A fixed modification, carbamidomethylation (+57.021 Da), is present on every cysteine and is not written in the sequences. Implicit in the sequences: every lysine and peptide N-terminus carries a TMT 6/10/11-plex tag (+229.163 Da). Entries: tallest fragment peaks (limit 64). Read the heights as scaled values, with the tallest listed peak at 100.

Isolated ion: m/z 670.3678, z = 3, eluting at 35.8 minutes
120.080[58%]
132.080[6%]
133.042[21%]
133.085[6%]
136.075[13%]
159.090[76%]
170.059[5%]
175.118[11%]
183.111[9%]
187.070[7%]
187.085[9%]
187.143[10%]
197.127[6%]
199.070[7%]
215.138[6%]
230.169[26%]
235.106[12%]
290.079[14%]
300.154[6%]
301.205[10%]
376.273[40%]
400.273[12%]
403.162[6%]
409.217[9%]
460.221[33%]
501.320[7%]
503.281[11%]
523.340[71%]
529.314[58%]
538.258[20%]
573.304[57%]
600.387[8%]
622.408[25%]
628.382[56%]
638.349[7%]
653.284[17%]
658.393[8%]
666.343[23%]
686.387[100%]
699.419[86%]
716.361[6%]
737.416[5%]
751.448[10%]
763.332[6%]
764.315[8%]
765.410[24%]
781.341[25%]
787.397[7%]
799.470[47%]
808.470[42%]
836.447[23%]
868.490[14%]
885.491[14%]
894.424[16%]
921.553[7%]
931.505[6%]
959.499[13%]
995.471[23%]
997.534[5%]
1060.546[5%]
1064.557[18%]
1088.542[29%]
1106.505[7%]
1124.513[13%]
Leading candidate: DDIIICEIGEVFK [99%]
Calculated monoisotopic mass: 2008.0957 Da | Mass error: -7.0 ppm | Explained intensity: 45% | Bonds covered: 11 of 12 | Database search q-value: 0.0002 | Precursor neutral mass: 2008.082 Da
Peak identities: 686.387 (b4), 523.340 (y2), 120.080 (Imm-F), 573.304 (b3), 799.470 (b5), 808.470 (y5), 376.273 (y1), 460.221 (b2), 1088.542 (b7), 230.169 (whole tag), 622.408 (y3), 133.042 (Imm-C(cam)), 959.499 (b6), 751.448 (y4), 658.393 (a4), 921.553 (y6), 931.505 (a6), 300.154 (int(EIG)), 403.162 (int(ICE)), 1060.546 (a7)
Probable co-eluting peptide: AVEVAWETLQDEFSR/3 at m/z 670.34, with 175.118 (y1), 400.273 (b2), 409.217 (y3), 529.314 (b3), 538.258 (y4), 628.382 (b4), 653.284 (y5), 699.419 (b5), 781.341 (y6), 885.491 (b6), 894.424 (y7), 995.471 (y8), 1124.513 (y9)

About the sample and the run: Proteins were proteolysed with trypsin. The fragmentation method was HCD.